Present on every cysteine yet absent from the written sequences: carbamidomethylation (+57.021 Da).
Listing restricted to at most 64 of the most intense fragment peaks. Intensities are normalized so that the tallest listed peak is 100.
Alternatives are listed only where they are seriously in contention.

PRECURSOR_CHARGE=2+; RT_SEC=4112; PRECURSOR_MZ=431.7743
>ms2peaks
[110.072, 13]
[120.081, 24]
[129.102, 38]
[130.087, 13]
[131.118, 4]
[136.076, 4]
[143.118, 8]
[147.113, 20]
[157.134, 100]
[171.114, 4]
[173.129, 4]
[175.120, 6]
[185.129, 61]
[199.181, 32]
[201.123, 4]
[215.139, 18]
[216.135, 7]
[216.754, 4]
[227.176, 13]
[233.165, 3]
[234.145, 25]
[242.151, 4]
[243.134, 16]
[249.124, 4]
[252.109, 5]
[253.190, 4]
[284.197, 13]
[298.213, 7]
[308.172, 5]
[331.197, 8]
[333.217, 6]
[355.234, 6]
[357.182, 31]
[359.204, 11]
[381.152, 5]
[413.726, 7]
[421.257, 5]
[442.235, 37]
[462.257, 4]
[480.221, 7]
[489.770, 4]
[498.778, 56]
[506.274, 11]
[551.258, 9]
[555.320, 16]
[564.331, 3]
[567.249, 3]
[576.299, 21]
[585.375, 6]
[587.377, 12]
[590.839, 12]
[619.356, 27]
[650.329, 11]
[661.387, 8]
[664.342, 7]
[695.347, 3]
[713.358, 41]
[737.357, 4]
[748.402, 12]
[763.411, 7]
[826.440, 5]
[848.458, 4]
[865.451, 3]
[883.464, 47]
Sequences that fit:
  FKLDVLK - strong
Calculated monoisotopic mass: 861.5324 Da
Precursor mass error: +1.9 ppm
Matched intensity: 12%
Protein match: TBC1 domain family member 4 (Tbc1d4, Q8BYJ6)
Location: 561-567
Protein's organism: Mus musculus
Precursor neutral mass: 861.534 Da
Residues whose order the peaks leave open: F1-K2, L3-L6
Ions assigned: 120.081 is F immonium, 129.102 is y1-H2O, 130.087 is y1-NH3, 147.113 is y1, 587.377 is y5
Further peaks fit a co-eluting peptide: LAILGIHNEVSK/3 at m/z 431.92, with 185.129 is b2, 234.145 is y2, 298.213 is b3, 462.257 is y4, 576.299 is y5, 713.358 is y6, 826.440 is y7, 883.464 is y8

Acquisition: The sample material stems from Mus musculus. The sample: genotype: wild type; health: healthy. Enzyme used for proteolysis: trypsin. Fragmentation was carried out by HCD, with Q Exactive HF-X as the instrument.